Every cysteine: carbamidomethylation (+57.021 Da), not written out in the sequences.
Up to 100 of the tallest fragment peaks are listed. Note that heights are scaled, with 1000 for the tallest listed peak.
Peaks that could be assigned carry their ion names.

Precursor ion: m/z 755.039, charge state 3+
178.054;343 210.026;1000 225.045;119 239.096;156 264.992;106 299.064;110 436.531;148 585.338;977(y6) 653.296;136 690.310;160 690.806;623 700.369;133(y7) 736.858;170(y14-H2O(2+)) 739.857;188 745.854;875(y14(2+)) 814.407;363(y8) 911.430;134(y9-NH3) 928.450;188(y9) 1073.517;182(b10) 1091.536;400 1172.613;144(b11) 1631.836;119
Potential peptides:
#1 LKLGDMDQATVYNNDPAAQAK, high
Modified residues: none
Molecular formula: C96H155N27O34S
Calculated monoisotopic mass: 2262.0950 Da
Matched intensity: 47%
Bonds covered: 7 of 20
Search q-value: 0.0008

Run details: Protease used: trypsin. What were the spectra measured on? Q Exactive.